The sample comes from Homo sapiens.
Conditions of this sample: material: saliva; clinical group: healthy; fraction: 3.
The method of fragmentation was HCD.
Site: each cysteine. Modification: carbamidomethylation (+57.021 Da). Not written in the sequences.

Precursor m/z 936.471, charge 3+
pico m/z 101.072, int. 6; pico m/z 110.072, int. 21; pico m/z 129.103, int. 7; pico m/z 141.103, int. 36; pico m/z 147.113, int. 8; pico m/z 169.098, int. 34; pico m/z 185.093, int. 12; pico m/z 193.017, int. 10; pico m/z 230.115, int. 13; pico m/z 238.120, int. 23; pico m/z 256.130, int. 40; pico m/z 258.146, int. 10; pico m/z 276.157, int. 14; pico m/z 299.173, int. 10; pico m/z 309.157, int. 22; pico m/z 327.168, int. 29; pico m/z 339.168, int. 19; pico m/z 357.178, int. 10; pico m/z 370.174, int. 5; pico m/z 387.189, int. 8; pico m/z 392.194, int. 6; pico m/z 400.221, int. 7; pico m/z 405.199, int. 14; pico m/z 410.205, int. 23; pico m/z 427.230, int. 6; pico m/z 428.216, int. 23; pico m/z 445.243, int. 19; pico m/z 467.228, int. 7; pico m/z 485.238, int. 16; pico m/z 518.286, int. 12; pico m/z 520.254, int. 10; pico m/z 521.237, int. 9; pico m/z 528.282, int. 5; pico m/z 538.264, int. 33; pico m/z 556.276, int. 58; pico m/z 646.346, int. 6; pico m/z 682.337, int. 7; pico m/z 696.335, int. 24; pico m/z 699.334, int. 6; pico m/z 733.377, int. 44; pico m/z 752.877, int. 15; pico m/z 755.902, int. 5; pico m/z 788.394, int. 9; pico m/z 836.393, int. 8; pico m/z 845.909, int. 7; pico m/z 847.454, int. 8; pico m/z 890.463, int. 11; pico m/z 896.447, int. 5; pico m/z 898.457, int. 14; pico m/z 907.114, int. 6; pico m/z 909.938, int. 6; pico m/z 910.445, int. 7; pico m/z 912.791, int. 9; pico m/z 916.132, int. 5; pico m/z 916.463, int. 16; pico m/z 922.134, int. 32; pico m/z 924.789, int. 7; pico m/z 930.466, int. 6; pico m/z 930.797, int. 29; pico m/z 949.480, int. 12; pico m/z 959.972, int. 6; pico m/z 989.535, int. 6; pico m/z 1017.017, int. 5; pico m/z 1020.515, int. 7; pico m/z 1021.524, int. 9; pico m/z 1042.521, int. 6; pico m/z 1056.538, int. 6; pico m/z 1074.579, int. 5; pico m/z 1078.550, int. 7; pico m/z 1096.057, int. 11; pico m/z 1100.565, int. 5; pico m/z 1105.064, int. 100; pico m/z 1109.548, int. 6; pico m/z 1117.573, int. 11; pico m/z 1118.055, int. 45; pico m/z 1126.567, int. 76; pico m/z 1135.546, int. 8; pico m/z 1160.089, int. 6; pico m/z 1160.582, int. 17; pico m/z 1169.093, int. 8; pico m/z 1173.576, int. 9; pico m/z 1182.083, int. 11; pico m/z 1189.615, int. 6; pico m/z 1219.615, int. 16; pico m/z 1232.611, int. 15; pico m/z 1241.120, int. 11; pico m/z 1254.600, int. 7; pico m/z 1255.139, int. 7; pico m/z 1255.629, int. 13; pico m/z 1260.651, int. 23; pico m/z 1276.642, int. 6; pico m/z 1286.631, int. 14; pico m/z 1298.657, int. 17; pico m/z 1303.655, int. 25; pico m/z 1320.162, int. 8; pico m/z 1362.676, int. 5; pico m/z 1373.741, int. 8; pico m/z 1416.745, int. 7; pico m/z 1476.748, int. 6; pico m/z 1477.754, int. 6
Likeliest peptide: APSATQPATAETQHIADQVR(cit)SQLEEK (0.60); or APSATQPATAETQHIADQVRSQ(deam)LEEK (0.35)
Too few site-determining ions to place the modification firmly.
Source protein: Cystatin-B (CSTB, P04080)
Location: 5-30
Taxon: Homo sapiens
Measured neutral mass: 2806.391 Da
Explained peaks for the leading candidate: 101.07 (imm. Q), 110.07 (imm. H), 129.10 (y1-H2O), 141.10 (a2), 147.11 (y1), 169.10 (b2), 185.09 (int. PS), 230.12 (int. TQ), 238.12 (b3-H2O), 256.13 (b3), 258.15 (y2-H2O), 276.16 (y2), 299.17 (a4), 309.16 (b4-H2O), 327.17 (b4), 357.18 (int. PSAT), 387.19 (y3-H2O), 400.22 (a5), 405.20 (y3), 410.21 (b5-H2O), 428.22 (b5), 485.24 (int. PSATQ), 518.29 (y4), 528.28 (a6), 538.26 (b6-H2O), 556.28 (b6), 646.35 (y5), 696.34 (b14^2), 733.38 (y6), 752.88 (b15^2), 788.39 (b16^2), 845.91 (b17^2), 890.46 (y7), 896.45 (b10), 909.94 (b18^2), 910.45 (b18^2+i), 912.79 (y25^3), 930.47 (parent-H2O^3), 930.80 (parent-NH3^3), 989.54 (y8), 1042.52 (y18^2), 1100.57 (y9-NH3), 1118.06 (y20-NH3^2), 1126.57 (y20^2), 1182.08 (y21-NH3^2), 1232.61 (y10), 1241.12 (y22^2), 1254.60 (b13), 1276.64 (y23^2), 1286.63 (y11-NH3), 1303.66 (y11), 1320.16 (y24^2), 1416.75 (y12)